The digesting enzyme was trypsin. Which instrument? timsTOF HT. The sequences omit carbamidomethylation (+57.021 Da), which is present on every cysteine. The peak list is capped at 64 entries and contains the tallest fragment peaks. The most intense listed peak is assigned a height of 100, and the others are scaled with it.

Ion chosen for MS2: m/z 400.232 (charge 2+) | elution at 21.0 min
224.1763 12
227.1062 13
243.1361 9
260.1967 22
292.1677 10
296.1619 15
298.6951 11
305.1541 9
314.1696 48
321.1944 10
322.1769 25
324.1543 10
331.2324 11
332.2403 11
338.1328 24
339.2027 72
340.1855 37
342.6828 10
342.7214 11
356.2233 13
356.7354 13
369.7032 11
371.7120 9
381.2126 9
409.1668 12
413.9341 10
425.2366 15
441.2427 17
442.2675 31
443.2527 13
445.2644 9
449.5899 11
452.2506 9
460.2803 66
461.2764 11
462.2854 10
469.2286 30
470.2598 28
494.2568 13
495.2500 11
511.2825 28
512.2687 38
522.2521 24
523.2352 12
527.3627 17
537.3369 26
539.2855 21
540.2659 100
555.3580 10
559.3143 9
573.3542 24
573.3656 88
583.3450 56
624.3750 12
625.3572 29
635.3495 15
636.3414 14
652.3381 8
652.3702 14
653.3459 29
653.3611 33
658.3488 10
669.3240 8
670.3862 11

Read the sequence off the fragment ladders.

The neutral mass is 798.449 Da for the 2+ precursor at m/z 400.232.

y series (read from the C-terminus; start 19.018, water plus a proton):
y2 260.1967: +241.1789 = tentatively K + L/I, order unknown
y3 331.2324: +71.0357 = A
y4 460.2803: +129.0479 = E
y5 573.3656: +113.0853 = L/I
Intact peptide (MH+) less the final y ion: 226.09 = tentatively E + P, order unknown

b ladder, read from the N-terminal end, beginning with a proton (1.007):
b2 227.1062: +226.0989 = tentatively E + P, order unknown
b3 340.1855: +113.0793 = L/I
b4 469.2286: +129.0431 = E
b5 540.2659: +71.0373 = A
b6 653.3459: +113.0800 = L/I
Subtract the last b ion from the whole peptide (MH+, less water): 128.10 = K

Partial sequence: {226.0989}LEALK. I and L are not distinguished.

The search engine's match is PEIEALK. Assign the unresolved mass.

Gap 226.0989 -> PE (226.095)
Total: 798.449 Da calculated, 798.449 Da from the precursor.

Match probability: 0.95
Labelled peaks:
- b2, 227.1062
- y2, 260.1967
- internal IEA-18, 296.1619
- internal IEA, 314.1696
- b3-18, 322.1769
- y3, 331.2324
- b3, 340.1855
- y4-18, 442.2675
- y4-17, 443.2527
- y4, 460.2803
- b4, 469.2286
- a5, 512.2687
- b5-18, 522.2521
- b5, 540.2659
- y5-18, 555.3580
- y5, 573.3656
- a6, 625.3572
- b6-18, 635.3495
- b6, 653.3459